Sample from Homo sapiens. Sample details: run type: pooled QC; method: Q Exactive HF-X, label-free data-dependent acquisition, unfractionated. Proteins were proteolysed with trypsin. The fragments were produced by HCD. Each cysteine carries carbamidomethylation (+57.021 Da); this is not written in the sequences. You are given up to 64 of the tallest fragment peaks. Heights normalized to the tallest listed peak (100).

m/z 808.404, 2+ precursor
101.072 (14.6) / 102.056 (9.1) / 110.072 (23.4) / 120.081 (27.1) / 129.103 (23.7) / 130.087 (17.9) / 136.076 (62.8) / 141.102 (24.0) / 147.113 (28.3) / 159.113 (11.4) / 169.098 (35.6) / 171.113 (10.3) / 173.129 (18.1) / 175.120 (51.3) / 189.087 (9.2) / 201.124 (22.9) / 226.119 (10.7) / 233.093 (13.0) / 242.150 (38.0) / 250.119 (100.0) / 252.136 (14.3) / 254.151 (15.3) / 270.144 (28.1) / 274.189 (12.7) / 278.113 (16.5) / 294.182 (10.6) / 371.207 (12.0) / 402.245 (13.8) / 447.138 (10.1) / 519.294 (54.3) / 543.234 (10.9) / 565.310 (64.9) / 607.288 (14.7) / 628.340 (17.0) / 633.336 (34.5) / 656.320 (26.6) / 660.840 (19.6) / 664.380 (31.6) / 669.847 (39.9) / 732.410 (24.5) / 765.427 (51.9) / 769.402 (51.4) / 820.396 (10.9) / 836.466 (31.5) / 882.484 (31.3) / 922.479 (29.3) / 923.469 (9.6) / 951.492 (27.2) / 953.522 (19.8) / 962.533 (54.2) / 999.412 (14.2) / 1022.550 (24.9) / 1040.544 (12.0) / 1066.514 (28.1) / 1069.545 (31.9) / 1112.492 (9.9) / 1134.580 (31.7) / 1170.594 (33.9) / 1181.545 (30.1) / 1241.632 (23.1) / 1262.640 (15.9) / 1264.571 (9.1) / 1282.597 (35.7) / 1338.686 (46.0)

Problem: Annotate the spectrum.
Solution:
mz,ion
147.113,y1 +K
294.182,y2 +F
519.294,y4 +PQ
633.336,y5 +N
732.410,y6 +V
922.479,y7 +W(kyn)
1069.545,y8 +F
1170.594,y9 +T
1241.632,y10 +A
1338.686,y11 +P
669.847,y11^2+
278.113,b2 +NY
129.103,y1-H2O
130.087,y1-NH3
660.840,y11-H2O^2+
250.119,a2
252.136,int. PAT-H2O
270.144,int. PAT
607.288,int. PATFW(kyn)
101.072,immonium Q
120.081,immonium F
136.076,immonium Y

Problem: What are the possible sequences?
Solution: NYPATFW(kyn)VNPQFK, probability 0.90

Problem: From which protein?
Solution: Calpain-1 catalytic subunit (CAPN1, P07384), residues 386 to 398.

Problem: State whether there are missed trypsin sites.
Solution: Missed sites: 0.

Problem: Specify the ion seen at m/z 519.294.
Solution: The peak at m/z 519.294 comes from y4, that is, the last 4 residues (PQFK), charge 1+.